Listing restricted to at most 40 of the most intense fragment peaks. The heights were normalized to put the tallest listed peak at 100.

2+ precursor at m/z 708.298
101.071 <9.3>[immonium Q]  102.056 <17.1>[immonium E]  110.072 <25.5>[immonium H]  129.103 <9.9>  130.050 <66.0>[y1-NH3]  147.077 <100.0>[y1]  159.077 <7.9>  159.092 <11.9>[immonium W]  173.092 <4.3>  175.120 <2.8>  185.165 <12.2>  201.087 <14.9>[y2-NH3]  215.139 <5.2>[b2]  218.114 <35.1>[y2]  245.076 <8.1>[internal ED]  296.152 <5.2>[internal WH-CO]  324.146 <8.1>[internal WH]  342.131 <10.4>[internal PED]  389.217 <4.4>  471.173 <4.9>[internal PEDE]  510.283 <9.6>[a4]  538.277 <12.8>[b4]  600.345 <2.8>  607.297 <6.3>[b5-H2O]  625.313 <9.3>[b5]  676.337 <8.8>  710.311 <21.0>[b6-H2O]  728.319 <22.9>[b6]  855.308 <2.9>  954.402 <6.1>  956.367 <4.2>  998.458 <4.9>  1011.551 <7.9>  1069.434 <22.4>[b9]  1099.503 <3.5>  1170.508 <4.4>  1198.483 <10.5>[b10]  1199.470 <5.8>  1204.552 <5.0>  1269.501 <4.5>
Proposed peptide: LTWHSCPEDEAQ (almost certain, 99%)
Bond coverage: 7 of 11
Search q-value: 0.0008
Source protein: Chromobox protein homolog 3 (CBX3, Q13185)
Position in protein: 172-183
Organism: Homo sapiens

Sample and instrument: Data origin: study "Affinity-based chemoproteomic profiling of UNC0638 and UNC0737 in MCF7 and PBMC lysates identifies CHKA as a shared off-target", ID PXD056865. Sample: Homo sapiens. The sample: strain: MCF7; material: whole cell lysate; extract: affinity pull-down on immobilised UNC0965 (biotinylated UNC0638). Protein digestion was performed with trypsin. MS instrument: Q Exactive. Fragment peaks have been charge-reduced to 1+ wherever their charge could be determined.